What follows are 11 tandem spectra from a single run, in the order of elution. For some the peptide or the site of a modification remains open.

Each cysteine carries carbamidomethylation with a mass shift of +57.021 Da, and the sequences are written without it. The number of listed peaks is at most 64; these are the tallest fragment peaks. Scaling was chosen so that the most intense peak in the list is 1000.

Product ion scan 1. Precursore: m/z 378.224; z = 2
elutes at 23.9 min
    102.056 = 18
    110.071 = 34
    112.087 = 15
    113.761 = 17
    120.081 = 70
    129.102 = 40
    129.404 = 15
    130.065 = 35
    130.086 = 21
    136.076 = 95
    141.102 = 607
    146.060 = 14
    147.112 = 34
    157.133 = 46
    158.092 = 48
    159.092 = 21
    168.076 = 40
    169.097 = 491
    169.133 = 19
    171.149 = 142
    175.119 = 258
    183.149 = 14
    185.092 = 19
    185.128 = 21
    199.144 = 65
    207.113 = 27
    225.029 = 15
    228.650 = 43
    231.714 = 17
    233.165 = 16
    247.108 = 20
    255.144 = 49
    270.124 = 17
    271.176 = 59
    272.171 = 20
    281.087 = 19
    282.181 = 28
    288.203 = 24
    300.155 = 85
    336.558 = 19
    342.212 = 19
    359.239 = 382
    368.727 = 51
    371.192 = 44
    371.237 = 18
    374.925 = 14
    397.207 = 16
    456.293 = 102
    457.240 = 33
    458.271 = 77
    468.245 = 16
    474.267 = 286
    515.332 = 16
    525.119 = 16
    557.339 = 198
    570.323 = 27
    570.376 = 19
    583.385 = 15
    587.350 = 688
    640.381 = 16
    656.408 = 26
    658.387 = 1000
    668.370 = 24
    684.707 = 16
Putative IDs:
- PALDAIR: secure, 99%
Fragment matches: 112.087: immonium R-NH3, 141.102: a2, 157.133: internal-AL-CO, 158.092: y1-NH3, 169.097: b2, 175.119: y1, 185.128: internal-AL, 271.176: y2-NH3, 282.181: b3, 288.203: y2, 300.155: internal-ALD, 342.212: y3-NH3, 359.239: y3, 371.192: internal-ALDA, 397.207: b4, 457.240: y4-NH3, 468.245: b5, 474.267: y4, 570.323: y5-NH3, 587.350: y5, 640.381: y6-H2O, 658.387: y6

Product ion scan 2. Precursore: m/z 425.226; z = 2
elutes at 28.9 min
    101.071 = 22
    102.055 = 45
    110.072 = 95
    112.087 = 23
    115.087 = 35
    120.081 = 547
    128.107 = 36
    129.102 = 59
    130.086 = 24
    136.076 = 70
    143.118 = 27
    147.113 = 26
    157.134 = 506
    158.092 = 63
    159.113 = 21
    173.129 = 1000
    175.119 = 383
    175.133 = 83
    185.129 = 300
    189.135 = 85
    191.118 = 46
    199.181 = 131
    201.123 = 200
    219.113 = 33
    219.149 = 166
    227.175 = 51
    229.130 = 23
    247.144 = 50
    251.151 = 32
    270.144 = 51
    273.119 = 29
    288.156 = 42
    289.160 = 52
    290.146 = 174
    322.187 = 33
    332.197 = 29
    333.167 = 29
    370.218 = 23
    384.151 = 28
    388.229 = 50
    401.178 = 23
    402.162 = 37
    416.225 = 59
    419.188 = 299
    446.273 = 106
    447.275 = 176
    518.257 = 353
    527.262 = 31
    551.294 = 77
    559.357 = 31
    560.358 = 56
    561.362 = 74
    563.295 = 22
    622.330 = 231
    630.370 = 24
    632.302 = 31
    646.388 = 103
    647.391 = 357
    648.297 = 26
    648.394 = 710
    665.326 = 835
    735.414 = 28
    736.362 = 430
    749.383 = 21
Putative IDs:
- LAFVEDR: probable, 90%
Fragment matches: 102.055: immonium E, 112.087: immonium R-NH3, 120.081: immonium F, 157.134: a2, 158.092: y1-NH3, 175.119: y1, 185.129: b2, 191.118: internal-AF-CO, 219.113: internal-AF, 219.149: internal-FV-CO, 247.144: internal-FV, 273.119: y2-NH3, 290.146: y2, 332.197: b3, 333.167: y5 2+, 401.178: y3-H2O, 402.162: y3-NH3, 416.225: p-H2O 2+, 419.188: y3, 518.257: y4, 648.297: y5-NH3, 665.326: y5, 736.362: y6

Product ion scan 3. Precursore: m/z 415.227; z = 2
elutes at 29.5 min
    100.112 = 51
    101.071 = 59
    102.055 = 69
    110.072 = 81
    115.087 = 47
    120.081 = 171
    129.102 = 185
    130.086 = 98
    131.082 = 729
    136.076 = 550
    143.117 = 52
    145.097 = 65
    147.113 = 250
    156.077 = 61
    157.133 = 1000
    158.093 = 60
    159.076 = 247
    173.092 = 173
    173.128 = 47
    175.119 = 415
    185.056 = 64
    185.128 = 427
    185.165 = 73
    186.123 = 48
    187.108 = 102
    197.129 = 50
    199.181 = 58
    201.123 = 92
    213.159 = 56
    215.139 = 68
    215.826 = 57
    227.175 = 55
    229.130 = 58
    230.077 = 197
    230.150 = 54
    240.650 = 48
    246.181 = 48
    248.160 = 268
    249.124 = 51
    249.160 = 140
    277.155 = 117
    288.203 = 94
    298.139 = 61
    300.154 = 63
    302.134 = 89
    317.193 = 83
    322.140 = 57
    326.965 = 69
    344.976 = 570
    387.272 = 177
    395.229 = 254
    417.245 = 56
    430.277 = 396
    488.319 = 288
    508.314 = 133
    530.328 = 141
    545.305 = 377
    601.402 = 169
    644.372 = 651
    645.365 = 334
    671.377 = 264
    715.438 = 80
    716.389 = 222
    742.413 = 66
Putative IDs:
- SAYLFTK: secure, 99%
Fragment matches: 120.081: immonium F, 129.102: y1-H2O, 130.086: y1-NH3, 131.082: a2, 136.076: immonium Y, 147.113: y1, 159.076: b2, 230.150: y2-H2O, 248.160: y2, 322.140: b3, 395.229: y3, 508.314: y4, 671.377: y5, 742.413: y6

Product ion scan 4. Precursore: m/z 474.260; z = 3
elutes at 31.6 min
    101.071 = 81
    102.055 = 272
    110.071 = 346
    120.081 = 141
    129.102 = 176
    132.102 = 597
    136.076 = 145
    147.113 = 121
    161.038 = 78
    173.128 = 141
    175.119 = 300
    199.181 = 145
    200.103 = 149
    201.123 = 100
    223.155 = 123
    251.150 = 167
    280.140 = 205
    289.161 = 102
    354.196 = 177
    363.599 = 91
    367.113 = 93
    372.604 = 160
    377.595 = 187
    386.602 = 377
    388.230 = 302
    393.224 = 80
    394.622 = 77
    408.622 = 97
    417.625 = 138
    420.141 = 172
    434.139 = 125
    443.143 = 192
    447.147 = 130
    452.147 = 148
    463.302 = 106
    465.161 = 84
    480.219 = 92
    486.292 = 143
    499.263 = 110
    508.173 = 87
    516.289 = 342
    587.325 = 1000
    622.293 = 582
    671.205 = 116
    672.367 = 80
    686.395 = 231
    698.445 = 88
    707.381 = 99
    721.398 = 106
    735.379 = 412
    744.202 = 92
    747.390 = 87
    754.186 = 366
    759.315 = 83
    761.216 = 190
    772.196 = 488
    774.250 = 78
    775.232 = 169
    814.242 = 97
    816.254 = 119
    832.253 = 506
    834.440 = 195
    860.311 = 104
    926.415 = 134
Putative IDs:
- AAHLNDLVAQVNR: secure, 99%
Fragment matches: 101.071: immonium Q, 110.071: immonium H, 175.119: y1, 280.140: b3, 289.161: y2, 388.230: y3, 393.224: b4, 480.219: internal-HLND, 499.263: y4-NH3, 516.289: y4, 587.325: y5, 622.293: b6, 686.395: y6, 707.381: a7, 735.379: b7, 834.440: b8

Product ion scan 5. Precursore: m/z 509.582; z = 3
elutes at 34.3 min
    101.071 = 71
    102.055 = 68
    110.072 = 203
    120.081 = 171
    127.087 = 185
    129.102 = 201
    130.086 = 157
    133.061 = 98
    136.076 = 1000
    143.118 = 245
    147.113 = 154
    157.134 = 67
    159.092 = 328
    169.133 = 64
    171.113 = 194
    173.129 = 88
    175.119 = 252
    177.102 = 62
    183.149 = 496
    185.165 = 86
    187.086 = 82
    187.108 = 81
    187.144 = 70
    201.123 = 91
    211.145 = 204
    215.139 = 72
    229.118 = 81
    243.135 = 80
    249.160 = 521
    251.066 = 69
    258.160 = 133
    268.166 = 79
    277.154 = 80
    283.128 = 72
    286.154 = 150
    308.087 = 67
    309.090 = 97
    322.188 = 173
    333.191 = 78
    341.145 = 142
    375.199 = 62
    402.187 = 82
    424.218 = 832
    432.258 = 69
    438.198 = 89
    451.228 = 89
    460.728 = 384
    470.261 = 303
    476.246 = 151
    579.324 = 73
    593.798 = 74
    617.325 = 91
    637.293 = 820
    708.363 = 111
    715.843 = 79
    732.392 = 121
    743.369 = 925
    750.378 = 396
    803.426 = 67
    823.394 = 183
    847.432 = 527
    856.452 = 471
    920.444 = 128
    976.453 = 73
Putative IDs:
- PGGEPIHDVEYWK: favoured, 70%
Fragment matches: 102.055: immonium E, 110.072: immonium H, 127.087: a2, 129.102: y1-H2O, 130.086: y1-NH3, 136.076: immonium Y, 147.113: y1, 159.092: immonium W, 333.191: y2, 341.145: b4, 402.187: b8 2+, 438.198: b5, 593.798: y9 2+, 976.453: y7

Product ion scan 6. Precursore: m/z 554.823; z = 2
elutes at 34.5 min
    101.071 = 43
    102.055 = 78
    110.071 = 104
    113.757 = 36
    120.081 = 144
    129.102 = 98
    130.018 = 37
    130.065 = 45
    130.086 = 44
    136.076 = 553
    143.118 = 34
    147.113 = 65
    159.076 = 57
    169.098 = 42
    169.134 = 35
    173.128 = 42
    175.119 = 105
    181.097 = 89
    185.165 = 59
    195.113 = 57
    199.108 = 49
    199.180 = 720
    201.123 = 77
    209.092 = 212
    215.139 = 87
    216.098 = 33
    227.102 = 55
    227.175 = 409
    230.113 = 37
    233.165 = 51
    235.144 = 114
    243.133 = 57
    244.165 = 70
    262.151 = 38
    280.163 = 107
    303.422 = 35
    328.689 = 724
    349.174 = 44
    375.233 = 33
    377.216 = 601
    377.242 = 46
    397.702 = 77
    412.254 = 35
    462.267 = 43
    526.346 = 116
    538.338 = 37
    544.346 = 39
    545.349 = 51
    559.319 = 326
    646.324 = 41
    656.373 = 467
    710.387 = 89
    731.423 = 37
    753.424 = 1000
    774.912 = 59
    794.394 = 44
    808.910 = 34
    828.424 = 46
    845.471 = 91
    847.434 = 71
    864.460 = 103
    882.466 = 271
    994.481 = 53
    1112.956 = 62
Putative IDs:
- LIEPPPSLSR: secure, 99%
Fragment matches: 102.055: immonium E, 173.128: internal-SL-CO, 175.119: y1, 195.113: internal-PP, 199.108: internal-EP-CO, 199.180: a2, 201.123: internal-SL, 209.092: internal-EP-H2O, 215.139: internal-IE-CO, 227.102: internal-EP, 227.175: b2, 243.133: internal-IE, 262.151: y2, 280.163: y5 2+, 328.689: y6 2+, 375.233: y3, 377.216: y7 2+, 462.267: y4, 559.319: y5, 656.373: y6, 753.424: y7, 864.460: y8-H2O, 882.466: y8

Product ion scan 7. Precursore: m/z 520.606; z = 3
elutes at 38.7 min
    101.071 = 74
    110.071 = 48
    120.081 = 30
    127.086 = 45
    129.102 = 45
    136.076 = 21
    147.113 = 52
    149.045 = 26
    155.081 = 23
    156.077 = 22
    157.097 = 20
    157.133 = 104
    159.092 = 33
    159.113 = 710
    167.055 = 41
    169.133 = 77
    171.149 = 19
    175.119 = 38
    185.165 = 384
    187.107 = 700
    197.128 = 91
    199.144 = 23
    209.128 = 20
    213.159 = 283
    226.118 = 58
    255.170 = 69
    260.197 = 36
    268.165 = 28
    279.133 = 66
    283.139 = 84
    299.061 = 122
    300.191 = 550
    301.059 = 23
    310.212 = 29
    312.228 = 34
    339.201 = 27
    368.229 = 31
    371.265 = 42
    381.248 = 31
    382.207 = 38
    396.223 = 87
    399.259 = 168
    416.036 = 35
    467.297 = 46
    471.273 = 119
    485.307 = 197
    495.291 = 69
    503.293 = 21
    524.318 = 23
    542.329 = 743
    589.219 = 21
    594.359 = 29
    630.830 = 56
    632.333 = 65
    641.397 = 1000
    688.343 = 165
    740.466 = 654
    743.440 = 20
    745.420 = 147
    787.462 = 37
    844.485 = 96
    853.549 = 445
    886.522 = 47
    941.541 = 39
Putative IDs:
- ALDSDRN[+0.9840]GLTEVLR: outside chance, 25%
Fragment matches: 157.133: a2, 175.119: y1, 630.830: y11 2+, 688.343: y12 2+, 787.462: y7

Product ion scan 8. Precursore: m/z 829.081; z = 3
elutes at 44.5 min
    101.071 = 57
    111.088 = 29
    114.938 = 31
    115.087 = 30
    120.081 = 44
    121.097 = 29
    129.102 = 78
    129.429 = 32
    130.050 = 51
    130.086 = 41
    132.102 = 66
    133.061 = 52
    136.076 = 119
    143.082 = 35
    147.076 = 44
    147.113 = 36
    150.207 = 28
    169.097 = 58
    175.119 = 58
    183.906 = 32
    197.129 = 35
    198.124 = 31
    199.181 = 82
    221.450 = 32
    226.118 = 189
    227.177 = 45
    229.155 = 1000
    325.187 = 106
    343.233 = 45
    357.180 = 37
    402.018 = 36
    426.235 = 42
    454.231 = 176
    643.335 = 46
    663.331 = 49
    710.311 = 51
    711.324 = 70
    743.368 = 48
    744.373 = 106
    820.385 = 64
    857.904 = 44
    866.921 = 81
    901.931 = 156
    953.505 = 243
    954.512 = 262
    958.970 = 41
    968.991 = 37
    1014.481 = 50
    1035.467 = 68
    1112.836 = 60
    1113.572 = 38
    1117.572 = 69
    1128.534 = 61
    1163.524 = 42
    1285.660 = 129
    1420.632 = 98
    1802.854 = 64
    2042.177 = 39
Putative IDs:
- KEHADEPEVQEQPTLAPQVEPL picked at isotope +1: probable, 90%
Fragment matches: 101.071: immonium Q, 132.102: y1, 229.155: y2, 325.187: internal-PQV, 454.231: internal-PEVQ, 710.311: b6, 857.904: b15-NH3 2+, 901.931: b16 2+, 1014.481: b18 2+, 1035.467: b9, 1128.534: b20 2+, 1163.524: b10, 1420.632: b12, 1802.854: b16

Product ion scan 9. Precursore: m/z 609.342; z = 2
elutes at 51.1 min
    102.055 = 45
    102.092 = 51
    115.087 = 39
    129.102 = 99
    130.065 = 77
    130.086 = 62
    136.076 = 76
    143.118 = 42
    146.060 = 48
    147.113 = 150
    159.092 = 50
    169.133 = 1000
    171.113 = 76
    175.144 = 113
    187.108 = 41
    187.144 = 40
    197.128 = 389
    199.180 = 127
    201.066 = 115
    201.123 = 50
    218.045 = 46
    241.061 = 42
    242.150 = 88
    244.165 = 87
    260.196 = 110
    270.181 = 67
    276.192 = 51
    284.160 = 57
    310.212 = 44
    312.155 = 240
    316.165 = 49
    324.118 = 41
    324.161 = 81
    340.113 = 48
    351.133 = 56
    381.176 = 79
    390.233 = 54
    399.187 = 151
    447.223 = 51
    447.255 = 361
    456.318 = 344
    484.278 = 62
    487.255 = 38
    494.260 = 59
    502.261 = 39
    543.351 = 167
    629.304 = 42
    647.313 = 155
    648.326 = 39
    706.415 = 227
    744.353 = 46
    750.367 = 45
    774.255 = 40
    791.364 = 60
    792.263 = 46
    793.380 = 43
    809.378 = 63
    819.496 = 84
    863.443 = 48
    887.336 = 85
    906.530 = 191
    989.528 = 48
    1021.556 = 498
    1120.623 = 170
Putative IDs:
- PVDSIYSPVLK: secure, 99%
Fragment matches: 129.102: y1-H2O, 130.086: y1-NH3, 136.076: immonium Y, 147.113: y1, 169.133: a2, 197.128: b2, 201.123: internal-SI, 260.196: y2, 284.160: a3, 310.212: internal-PVL, 312.155: b3, 381.176: b4-H2O, 399.187: b4, 447.223: internal-YSPV, 456.318: y4, 494.260: b5-H2O, 543.351: y5, 706.415: y6, 744.353: b7-H2O, 819.496: y7, 906.530: y8, 1021.556: y9, 1120.623: y10

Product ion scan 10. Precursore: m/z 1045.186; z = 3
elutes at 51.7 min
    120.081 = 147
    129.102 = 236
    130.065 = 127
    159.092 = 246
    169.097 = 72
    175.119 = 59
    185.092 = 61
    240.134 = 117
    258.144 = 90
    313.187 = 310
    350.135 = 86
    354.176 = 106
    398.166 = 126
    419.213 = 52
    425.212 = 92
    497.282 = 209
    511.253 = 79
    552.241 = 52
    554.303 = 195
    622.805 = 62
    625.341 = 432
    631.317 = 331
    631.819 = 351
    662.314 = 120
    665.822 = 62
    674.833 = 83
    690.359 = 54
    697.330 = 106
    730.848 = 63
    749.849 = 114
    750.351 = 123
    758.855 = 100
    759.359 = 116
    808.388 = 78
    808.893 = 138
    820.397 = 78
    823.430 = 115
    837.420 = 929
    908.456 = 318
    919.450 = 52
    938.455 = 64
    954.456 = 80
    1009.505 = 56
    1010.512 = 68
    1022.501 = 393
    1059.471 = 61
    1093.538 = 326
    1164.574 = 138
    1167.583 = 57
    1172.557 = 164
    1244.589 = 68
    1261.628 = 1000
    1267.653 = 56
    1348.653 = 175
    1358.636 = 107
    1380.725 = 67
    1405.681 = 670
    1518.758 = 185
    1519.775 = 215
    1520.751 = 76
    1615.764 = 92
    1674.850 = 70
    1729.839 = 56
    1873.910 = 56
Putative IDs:
- FSDPSKPN[+0.9840]GQIWTGVIGSPAANAPDAGPPQR: probable, 90%
- FSDPSKPNGQ[+0.9840]IWTGVIGSPAANAPDAGPPQR: outside chance, 5%
Same sequence; the site is what is uncertain.
Fragment matches for the first candidate: 120.081: immonium F, 159.092: immonium W, 169.097: internal-PA, 175.119: y1, 185.092: internal-PS, 240.134: internal-PAA, 258.144: internal-TGV, 313.187: internal-PSK, 350.135: b3, 354.176: internal-PAAN, 398.166: internal-PN[+0.9840]GQ, 419.213: y8 2+, 425.212: internal-PAANA, 497.282: y4, 511.253: internal-PN[+0.9840]GQI, 554.303: y5, 622.805: y13-NH3 2+, 625.341: y6, 631.317: y13 2+, 631.819: y13 2+ M+1, 662.314: b6, 665.822: y14-H2O 2+, 674.833: y14 2+, 697.330: internal-PN[+0.9840]GQIW, 749.849: b14-H2O 2+, 750.351: b14-H2O 2+ M+1, 758.855: b14 2+, 759.359: b7, 808.388: b15 2+, 808.893: b15 2+ M+1, 820.397: y8-NH3, 837.420: y8, 908.456: y9, 1022.501: y10, 1059.471: b10, 1093.538: y11, 1164.574: y12, 1172.557: b11, 1244.589: y13-NH3, 1261.628: y13, 1348.653: y14, 1358.636: b12, 1405.681: y15, 1518.758: y16, 1615.764: b15, 1674.850: y18

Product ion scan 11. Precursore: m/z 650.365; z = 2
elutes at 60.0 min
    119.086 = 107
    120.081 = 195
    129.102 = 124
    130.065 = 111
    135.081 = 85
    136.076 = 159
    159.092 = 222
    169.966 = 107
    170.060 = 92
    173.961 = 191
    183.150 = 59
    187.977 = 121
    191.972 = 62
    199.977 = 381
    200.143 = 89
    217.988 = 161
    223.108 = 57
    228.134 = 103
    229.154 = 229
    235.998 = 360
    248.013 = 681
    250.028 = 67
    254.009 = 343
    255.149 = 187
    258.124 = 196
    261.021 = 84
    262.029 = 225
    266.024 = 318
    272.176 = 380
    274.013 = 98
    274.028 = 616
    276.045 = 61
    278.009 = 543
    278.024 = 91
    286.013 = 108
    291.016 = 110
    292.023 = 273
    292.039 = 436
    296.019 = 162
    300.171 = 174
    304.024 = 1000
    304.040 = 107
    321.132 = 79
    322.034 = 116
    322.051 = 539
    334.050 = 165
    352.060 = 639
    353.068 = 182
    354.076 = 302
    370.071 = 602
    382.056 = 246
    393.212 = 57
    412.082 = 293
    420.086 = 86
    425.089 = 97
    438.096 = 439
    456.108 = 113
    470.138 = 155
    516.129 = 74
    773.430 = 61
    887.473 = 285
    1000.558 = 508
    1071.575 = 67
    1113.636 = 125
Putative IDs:
- WLLNYRPQPL: favoured, 80%
Fragment matches: 136.076: immonium Y, 159.092: immonium W, 229.154: y2, 272.176: a2, 300.171: b2, 773.430: y6, 887.473: y7, 1000.558: y8, 1071.575: b8, 1113.636: y9

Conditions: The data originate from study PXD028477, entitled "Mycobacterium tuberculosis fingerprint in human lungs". Species in the dataset: Homo sapiens and Mycobacterium tuberculosis H37Rv. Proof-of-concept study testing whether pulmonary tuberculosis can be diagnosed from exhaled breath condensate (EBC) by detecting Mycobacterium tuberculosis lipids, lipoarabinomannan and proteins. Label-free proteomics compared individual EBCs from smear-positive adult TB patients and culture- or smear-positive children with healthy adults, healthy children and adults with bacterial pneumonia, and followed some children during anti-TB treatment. EBC lyophilised; 35 µg protein in 5% SDS, TCEP/chloroacetamide, S-Trap trypsin digestion; nanoLC C18 50 cm, 60 min gradient, Q Exactive HF-X DDA top12 HCD; Mascot search against human and M. tuberculosis H37Rv. The proteins underwent trypsin digestion. Data acquired on Q Exactive HF-X.